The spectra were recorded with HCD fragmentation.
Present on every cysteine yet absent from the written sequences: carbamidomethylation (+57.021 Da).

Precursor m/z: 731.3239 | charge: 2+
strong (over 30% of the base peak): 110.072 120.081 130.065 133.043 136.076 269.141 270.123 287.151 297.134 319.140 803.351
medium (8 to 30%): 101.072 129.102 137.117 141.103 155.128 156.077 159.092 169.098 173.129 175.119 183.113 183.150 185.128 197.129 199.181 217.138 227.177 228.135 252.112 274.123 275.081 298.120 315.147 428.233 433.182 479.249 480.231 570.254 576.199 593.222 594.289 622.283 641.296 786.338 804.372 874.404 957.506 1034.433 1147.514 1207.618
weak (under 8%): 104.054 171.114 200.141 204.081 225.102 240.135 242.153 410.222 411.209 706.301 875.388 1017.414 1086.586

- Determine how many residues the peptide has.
  It has 11 residues.

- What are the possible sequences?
  QWLCAPLCNHY
Match confidence: 0.99
Other candidates: nothing close

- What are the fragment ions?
  110.07 Imm-H, 136.08 Imm-Y, 803.35 y6, 287.15 a2, 297.13 b2-18, 133.04 Imm-C(cam), 319.14 y2, 159.09 Imm-W, 101.07 a1, 874.40 y7, 593.22 y4, 298.12 b2-17, 315.15 b2, 786.34 y6-17, 641.30 b5-18, 428.23 b3, 275.08 internal CN, 433.18 y3, 576.20 y4-17, 622.28 internal PLCNH, 1147.51 y9, 274.12 internal LC, 252.11 internal NH, 141.10 internal AP-28, 570.25 b4-18, 1034.43 y8, 169.10 internal AP, 1017.41 y8-17, 411.21 b3-17, 410.22 b3-18, 706.30 y5

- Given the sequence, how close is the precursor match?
  m/z calculated: 731.3237. Resulting error: +0.2 ppm.

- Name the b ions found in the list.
  b2 and b3.

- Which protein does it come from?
  DNA mismatch repair protein Msh6 (MSH6, P52701), residues 776 to 786.